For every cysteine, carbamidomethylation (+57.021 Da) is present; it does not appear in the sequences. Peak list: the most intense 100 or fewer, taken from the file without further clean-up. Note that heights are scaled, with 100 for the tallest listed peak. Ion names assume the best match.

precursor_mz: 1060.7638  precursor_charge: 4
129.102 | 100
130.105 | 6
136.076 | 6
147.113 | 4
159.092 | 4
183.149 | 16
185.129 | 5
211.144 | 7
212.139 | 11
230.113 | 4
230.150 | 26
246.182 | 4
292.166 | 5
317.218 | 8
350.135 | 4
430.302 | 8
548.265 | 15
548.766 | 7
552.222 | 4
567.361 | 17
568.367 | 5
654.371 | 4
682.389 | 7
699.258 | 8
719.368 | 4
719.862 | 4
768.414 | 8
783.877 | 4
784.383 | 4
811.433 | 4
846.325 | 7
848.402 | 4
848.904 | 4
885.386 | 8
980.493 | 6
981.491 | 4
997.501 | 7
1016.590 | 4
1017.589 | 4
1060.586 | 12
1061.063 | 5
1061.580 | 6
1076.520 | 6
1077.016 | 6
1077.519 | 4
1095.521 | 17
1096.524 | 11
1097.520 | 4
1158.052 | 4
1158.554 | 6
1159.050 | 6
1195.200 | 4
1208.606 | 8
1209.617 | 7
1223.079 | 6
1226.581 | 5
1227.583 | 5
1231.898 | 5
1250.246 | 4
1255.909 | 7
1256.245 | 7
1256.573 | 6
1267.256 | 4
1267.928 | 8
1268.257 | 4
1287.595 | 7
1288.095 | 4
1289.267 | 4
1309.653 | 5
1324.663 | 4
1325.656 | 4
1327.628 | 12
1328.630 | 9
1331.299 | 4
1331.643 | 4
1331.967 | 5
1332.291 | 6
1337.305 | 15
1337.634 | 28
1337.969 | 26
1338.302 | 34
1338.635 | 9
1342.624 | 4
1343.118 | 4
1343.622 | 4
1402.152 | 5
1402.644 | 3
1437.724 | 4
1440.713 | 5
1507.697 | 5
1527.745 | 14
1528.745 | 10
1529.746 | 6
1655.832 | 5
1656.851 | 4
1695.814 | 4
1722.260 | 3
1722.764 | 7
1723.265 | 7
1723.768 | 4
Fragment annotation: 129.102 [y1-H2O]; 1338.302 [y33^3+3i]; 1337.634 [y33^3+i]; 230.150 [b2]; 1337.969 [y33^3+2i]; 1095.521 [y9-NH3]; 567.361 [y5]; 183.149 [internal PI-CO]; 548.265 [y9-NH3^2]; 1337.305 [y33^3]; 1527.745 [y13]; 1327.628 [y11]; 1096.524 [y9-NH3+i]; 212.139 [b2-H2O]; 1528.745 [y13+i]; 1328.630 [y11+i]; 430.302 [y4]; 317.218 [y3]; 768.414 [internal PIWTRN]; 997.501 [y8]; 211.144 [internal PI]; 682.389 [y6]; 548.766 [y9-NH3^2+i]; 1159.050 [y19^2+2i]; 136.076 [imm Y]; 1076.520 [y18^2]; 980.493 [y8-NH3]; 1529.746 [y13+2i]; 1077.016 [y18^2+i]; 130.105 [y1-H2O+i]; 1158.554 [y19^2+i]; 1227.583 [y10+i]; 1226.581 [y10]; 1440.713 [y12]; 185.129 [internal LA]; 1655.832 [y14]; 292.166 [internal YK]; 568.367 [y5+i]; 230.113 [internal TQ]; 654.371 [internal PIWTR]; 1158.052 [y19^2]; 350.135 [internal EYG]; 1077.519 [y18^2+2i]; 159.092 [imm W]; 981.491 [y8-NH3+i]; 1342.624 [y22-NH3^2]; 1267.256 [y31^3]; 1343.118 [y22-NH3^2+i]; 1097.520 [y9-NH3+2i]; 147.113 [y1]; 1324.663 [b11]; 246.182 [y2]; 811.433 [y7]; 1325.656 [b11+i]; 1343.622 [y22-NH3^2+2i]
Best hit: TKPIWTRNPDDITQEEYGEFYKSLTNDWEDHLAVK with an M+1 precursor (fairly confident)
Cleavages seen: 18 of 34
Source protein: Heat shock protein HSP 90-beta (HSP90AB1, P08238)
Species: Homo sapiens
Precursor neutral mass: 4239.026 Da (M+1 peak)
Residues the ladder does not order: T1-K2, P3-I4, W5-D11, I12-E16, G18-Y21, N26-D27

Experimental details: Species sampled: Homo sapiens. Experimental condition: clinical group: histologically normal; time: fetal; material: ovary; extract: basic reversed-phase peptide fractionation; method: basic reversed-phase fractionation, LTQ Orbitrap Elite; fraction: 16. Cleaved with trypsin. The fragmentation method was HCD.